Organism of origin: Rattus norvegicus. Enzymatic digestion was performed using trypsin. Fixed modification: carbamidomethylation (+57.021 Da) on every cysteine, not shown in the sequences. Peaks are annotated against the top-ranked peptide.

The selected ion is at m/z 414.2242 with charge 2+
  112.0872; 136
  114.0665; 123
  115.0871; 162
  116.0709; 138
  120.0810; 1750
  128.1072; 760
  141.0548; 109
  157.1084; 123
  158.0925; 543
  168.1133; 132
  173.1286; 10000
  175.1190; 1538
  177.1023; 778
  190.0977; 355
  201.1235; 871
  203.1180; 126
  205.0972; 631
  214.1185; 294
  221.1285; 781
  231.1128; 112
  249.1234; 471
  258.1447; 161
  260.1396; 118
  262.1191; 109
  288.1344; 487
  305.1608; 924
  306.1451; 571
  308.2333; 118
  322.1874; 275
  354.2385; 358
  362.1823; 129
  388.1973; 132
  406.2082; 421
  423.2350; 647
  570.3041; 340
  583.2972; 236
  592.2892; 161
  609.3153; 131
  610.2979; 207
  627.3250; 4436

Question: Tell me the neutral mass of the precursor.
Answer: 826.434 Da, found by subtracting 1.00728 from the m/z and multiplying the difference by 2.

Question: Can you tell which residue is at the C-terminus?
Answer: R (arginine).

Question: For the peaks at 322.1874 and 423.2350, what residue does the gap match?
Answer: Gap: 101.0476 | Match: threonine (T) | Residue mass: 101.0477

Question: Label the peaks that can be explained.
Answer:
ion	m/z
y1	175.1190
y2	322.1874
y3	423.2350
y4	570.3041
y5	627.3250
b2	201.1235
b3	258.1447
y1-H2O	157.1084
y1-NH3	158.0925
y2-NH3	305.1608
y3-NH3	406.2082
y5-H2O	609.3153
y5-NH3	610.2979
a2	173.1286
internal GF-CO	177.1023
internal GF	205.0972
internal FT-CO	221.1285
internal FT-H2O	231.1128
internal FT	249.1234
internal GFT-H2O	288.1344
internal GFT	306.1451
imm. R-NH3	112.0872
imm. F	120.0810

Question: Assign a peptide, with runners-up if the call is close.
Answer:
1. SLGFTFR [very strong, 99%]

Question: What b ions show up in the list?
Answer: b2 and b3.